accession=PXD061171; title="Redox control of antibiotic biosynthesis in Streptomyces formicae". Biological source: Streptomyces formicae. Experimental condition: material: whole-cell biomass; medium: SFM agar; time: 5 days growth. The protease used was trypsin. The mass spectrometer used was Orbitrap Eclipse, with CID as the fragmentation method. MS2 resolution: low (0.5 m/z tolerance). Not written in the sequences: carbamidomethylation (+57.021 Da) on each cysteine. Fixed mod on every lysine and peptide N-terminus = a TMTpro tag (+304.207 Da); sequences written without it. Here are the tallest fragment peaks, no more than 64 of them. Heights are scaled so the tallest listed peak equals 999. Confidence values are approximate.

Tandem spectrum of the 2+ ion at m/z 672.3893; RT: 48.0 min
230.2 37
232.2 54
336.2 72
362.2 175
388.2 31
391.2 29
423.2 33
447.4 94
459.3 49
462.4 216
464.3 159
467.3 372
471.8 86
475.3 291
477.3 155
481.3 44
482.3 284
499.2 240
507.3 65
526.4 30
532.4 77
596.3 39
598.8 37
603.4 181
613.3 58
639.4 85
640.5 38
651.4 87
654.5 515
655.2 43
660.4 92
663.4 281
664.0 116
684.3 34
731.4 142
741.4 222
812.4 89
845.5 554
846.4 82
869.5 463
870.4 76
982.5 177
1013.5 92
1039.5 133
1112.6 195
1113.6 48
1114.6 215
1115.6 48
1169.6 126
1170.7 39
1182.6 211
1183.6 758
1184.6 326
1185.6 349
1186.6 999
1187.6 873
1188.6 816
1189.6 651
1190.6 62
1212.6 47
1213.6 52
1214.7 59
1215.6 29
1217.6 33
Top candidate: GLGAGANPAVGR 99%
Molecular formula: C51[13C]7H99N17[15N]2O17
Calculated mass: 1342.7642 Da
Explained intensity: 35%
Source protein: Cell division protein FtsZ (ftsZ, A0A291Q5K3)
Organism: Streptomyces formicae
Observed mass: 1342.764 Da
Fragment assignments:
230.2 37 n/a
232.2 54 y2
336.2 72 n/a
362.2 175 b1
388.2 31 n/a
391.2 29 n/a
423.2 33 n/a
447.4 94 a2
459.3 49 n/a
462.4 216 n/a
464.3 159 n/a
467.3 372 n/a
471.8 86 n/a
475.3 291 b2
477.3 155 n/a
481.3 44 y5-H2O
482.3 284 y5-NH3
499.2 240 y5
507.3 65 n/a
526.4 30 n/a
532.4 77 b3
596.3 39 y6-NH3
598.8 37 n/a
603.4 181 b4
613.3 58 y6
639.4 85 n/a
640.5 38 n/a
651.4 87 n/a
654.5 515 n/a
655.2 43 n/a
660.4 92 b5
663.4 281 precursor-H2O^2
664.0 116 n/a
684.3 34 y7
731.4 142 b6
741.4 222 y8
812.4 89 y9
845.5 554 b7
846.4 82 b7 isotope
869.5 463 y10
870.4 76 y10 isotope
982.5 177 y11
1013.5 92 b9
1039.5 133 n/a
1112.6 195 b10
1113.6 48 b10 isotope
1114.6 215 n/a
1115.6 48 n/a
1169.6 126 b11
1170.7 39 b11 isotope
1182.6 211 n/a
1183.6 758 n/a
1184.6 326 n/a
1185.6 349 n/a
1186.6 999 n/a
1187.6 873 n/a
1188.6 816 n/a
1189.6 651 n/a
1190.6 62 n/a
1212.6 47 n/a
1213.6 52 n/a
1214.7 59 n/a
1215.6 29 n/a
1217.6 33 n/a